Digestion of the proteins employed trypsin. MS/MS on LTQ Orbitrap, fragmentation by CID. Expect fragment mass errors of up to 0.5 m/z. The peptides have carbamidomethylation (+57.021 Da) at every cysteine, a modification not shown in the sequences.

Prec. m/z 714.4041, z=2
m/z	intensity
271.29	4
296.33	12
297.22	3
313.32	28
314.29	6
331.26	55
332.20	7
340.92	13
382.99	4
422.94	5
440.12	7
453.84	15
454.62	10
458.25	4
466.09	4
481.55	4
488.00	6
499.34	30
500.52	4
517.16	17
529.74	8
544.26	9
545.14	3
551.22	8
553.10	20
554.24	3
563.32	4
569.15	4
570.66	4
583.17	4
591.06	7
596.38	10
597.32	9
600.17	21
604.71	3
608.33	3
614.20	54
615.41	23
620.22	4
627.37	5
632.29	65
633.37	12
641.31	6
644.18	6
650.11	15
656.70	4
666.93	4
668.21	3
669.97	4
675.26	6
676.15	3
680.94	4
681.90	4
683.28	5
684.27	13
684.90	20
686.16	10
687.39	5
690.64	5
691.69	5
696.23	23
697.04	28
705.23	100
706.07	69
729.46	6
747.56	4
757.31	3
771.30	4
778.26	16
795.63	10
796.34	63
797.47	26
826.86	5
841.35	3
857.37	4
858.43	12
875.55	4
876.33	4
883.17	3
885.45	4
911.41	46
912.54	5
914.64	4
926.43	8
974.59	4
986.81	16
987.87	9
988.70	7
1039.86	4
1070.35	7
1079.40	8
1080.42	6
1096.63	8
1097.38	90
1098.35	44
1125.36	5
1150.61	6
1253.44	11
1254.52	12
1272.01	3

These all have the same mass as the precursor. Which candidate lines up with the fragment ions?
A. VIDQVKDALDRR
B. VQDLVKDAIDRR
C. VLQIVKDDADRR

(C)

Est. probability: 99%
What each peak is: [(331.26, "y2"), (340.92, "b3"), (517.16, "y4"), (544.26, "y9++"), (553.10, "b5"), (554.24, "b5 M+1"), (614.20, "y5-H2O"), (632.29, "y5"), (633.37, "y5 M+1"), (705.23, "precursor-H2O++"), (778.26, "b7-H2O"), (796.34, "b7"), (797.47, "b7 M+1"), (857.37, "y7-H2O"), (911.41, "b8"), (912.54, "b8 M+1"), (1079.40, "b10-H2O"), (1097.38, "b10"), (1098.35, "b10 M+1"), (1253.44, "b11")]